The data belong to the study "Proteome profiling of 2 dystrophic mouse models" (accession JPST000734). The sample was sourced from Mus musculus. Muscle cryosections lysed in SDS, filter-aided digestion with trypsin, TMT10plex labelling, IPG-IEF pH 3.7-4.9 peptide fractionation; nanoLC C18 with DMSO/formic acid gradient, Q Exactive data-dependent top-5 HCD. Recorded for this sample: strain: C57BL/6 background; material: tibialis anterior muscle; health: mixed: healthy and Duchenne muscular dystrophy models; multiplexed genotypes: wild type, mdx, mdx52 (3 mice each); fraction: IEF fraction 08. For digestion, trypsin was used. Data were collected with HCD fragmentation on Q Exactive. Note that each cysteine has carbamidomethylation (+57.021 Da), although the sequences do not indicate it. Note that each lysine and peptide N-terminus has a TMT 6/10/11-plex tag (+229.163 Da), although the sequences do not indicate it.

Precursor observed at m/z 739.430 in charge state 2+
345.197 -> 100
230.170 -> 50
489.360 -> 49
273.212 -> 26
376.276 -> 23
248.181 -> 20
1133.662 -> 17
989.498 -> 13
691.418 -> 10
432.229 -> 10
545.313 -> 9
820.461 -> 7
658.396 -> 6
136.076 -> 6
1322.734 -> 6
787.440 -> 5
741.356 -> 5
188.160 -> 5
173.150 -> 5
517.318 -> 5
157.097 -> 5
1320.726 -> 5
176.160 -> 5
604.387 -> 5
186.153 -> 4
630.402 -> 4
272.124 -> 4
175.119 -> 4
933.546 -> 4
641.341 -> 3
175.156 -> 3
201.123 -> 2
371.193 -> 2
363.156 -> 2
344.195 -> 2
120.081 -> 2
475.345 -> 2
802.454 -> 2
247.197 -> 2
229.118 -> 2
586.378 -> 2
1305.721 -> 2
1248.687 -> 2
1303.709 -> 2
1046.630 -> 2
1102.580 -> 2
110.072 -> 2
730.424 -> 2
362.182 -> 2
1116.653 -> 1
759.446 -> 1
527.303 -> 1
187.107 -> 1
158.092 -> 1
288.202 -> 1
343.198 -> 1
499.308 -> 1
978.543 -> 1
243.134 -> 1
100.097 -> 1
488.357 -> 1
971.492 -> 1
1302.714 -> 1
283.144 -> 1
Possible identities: {"DISLSVEEK": 0.50, "VSELETDVK": 0.10, "DSILSVEEK": 0.05}
Peak identities under the best match: tag ion (230.170), b1 (345.197), y1 (376.276), a3 (517.318), b3-18 (527.303), b3 (545.313), a4 (630.402), b4 (658.396), precursor-18^2 (730.424), y5-18 (802.454), y5 (820.461), y6 (933.546), b8 (1102.580), y8 (1133.662)